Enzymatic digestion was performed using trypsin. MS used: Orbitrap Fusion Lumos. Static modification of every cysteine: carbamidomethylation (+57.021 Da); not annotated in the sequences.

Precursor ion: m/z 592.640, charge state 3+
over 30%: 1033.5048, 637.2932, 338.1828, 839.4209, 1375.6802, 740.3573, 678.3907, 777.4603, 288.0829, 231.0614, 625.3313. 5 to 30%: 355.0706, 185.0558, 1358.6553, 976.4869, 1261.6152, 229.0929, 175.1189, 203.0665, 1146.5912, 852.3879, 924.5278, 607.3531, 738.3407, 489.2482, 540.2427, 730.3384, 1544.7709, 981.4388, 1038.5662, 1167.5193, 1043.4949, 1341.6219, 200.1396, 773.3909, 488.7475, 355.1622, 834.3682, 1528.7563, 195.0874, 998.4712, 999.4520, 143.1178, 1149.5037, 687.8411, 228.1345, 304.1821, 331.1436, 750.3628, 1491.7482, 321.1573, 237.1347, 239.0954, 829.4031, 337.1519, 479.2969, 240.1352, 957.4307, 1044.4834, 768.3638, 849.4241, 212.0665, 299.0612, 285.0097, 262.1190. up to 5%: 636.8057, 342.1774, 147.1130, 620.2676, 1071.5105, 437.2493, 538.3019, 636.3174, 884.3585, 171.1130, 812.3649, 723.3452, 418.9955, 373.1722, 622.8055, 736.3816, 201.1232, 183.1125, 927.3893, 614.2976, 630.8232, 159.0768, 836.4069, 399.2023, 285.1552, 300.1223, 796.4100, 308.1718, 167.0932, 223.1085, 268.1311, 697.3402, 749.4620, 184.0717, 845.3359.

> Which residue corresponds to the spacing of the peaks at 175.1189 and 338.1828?
The spacing comes out at 163.0639. That corresponds to tyrosine (Y), residue mass 163.0633.

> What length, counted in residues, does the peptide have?
It contains 16 residues.

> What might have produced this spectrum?
KGPPVQAVFNTPSDYR
Probability: 99%

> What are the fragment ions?
175.1189: y1
304.1821: b6^2
321.1573: y2-17
338.1828: y2
479.2969: b5
540.2427: y4
607.3531: b6
620.2676: y5-17
637.2932: y5
678.3907: b7
738.3407: y6
749.4620: a8
777.4603: b8
834.3682: y7-18
852.3879: y7
924.5278: b9
981.4388: y8-18
999.4520: y8
1038.5662: b10

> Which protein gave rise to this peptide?
Uncharacterized protein (g.5577, A0A1B6FNE1, Cuerna arida), residues 33 to 48.